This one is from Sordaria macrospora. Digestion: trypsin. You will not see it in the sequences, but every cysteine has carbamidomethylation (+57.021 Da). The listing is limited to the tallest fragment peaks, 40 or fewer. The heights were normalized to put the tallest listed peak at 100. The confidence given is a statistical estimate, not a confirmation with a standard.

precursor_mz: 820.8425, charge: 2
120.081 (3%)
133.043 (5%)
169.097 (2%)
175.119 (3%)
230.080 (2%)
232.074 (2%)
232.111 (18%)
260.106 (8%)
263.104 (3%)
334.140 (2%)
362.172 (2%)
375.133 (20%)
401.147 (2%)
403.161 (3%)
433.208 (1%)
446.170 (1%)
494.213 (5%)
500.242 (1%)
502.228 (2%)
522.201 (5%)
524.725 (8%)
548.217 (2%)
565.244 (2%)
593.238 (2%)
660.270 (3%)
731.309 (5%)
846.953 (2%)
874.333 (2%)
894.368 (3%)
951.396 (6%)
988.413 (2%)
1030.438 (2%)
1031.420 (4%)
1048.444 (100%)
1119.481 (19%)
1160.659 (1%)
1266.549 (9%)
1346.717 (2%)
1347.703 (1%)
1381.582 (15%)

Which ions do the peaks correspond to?
y1 +R (175.119); y4 +GMH (500.242); y5 +C (660.270); y6 +A (731.309); y7 +Y (894.368); y8 +G (951.396); y9 +P (1048.444); y9 2+ (524.725); y10 +A (1119.481); y11 +F (1266.549); y12 +D (1381.582); b2 +CV (260.106); b3 +D (375.133); b4 +F (522.201); b5 +A (593.238); y9-NH3 (1031.420); a1 (133.043); a2 (232.111); a5 (565.244); internal AP (169.097); internal AC (232.074); internal DF (263.104); internal DFA (334.140); internal VDF (362.172); internal VDFA (433.208); imm(F) (120.081)

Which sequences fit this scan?
#1 CVDFAPGYACGMHR	very high

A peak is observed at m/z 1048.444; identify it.
m/z 1048.444 is assigned as y9, that is, the last 9 residues (PGYACGMHR), charge 1+.